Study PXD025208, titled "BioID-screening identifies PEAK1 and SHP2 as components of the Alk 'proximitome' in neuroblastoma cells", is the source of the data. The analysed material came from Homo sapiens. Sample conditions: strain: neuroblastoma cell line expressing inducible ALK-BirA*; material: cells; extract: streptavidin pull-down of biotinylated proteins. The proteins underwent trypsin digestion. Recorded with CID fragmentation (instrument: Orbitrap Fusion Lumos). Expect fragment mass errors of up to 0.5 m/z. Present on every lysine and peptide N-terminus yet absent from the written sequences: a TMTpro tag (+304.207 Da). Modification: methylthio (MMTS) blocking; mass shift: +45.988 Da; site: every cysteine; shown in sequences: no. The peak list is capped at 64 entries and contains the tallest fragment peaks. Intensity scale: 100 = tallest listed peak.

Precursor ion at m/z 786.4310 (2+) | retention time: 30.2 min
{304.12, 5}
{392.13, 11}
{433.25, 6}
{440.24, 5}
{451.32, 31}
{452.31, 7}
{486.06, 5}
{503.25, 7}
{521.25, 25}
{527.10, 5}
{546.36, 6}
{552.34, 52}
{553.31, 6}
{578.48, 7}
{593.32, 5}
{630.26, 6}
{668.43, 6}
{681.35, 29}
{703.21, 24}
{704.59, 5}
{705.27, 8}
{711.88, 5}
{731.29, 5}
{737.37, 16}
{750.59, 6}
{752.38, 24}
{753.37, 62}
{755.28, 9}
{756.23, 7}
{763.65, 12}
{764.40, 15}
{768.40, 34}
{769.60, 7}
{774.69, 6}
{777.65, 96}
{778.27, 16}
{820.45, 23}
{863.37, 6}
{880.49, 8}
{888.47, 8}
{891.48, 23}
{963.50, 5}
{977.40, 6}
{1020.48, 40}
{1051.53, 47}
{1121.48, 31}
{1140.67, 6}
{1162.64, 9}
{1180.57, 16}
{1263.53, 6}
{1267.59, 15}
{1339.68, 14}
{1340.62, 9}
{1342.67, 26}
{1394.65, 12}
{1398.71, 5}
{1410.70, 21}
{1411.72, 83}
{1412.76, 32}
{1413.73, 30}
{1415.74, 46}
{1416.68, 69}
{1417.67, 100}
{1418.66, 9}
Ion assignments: y_1 at 451.32 | y_2 at 552.34 | y_3 at 681.35 | y_4 at 752.38 | y_5 at 880.49 | y_7 at 1051.53 | y_8 at 1180.57 | b_1 at 392.13 | b_2 at 521.25 | b_5 at 820.45 | b_6 at 891.48 | b_7 at 1020.48 | b_8 at 1121.48 | y_1-H2O at 433.25 | y_6-NH3 at 977.40 | y_8-H2O at 1162.64 | b_2-H2O at 503.25 | prec-H2O^2 at 777.65 | y_1 iso1 at 452.31 | y_2 iso1 at 553.31
Matches:
1. SEGNQAETK	firm
Error: +1.7 ppm | Source protein: Protein prune homolog 2 (PRUNE2, Q8WUY3) | Position in protein: 2439-2447 | Organism: Homo sapiens